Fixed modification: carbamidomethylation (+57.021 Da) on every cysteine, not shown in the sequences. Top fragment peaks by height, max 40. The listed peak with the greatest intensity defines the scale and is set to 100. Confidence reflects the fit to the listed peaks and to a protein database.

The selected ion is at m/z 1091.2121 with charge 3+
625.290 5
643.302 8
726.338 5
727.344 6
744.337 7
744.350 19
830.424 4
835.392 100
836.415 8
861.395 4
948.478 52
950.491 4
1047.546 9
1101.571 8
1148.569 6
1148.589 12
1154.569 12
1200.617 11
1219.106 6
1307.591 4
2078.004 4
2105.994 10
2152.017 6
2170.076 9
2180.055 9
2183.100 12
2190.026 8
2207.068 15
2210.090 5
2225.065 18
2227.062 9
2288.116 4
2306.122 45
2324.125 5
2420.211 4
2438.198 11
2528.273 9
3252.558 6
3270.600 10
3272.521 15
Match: GLGN(+0.98)GTAATPFIVTNEITDSYTVLPGDDYIR (0.80)
Observed mass: 3270.614 Da
Identified fragments:
y7	835.39
y8 +L	948.48
y9 +V	1047.55
y10 +T	1148.59
y22	2528.27
b8	643.30
b9 +T	744.35
b13	1200.62
b22	2225.07
b23 +V	2324.13
b8-18	625.29
b9-18	726.34
b21-18	2105.99
b22-18	2207.07
b23-18	2306.12

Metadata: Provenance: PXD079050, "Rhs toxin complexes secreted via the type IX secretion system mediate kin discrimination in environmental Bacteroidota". Sample source (organism): Chryseobacterium nematophagum. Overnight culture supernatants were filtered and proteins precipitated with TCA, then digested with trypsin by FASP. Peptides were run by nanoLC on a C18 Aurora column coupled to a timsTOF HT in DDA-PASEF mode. Experimental condition: material: culture supernatant (secreted proteins); genotype: wild type; time: overnight culture; extract: TCA precipitation. Digestion: trypsin. Mass spectrometer used: timsTOF HT.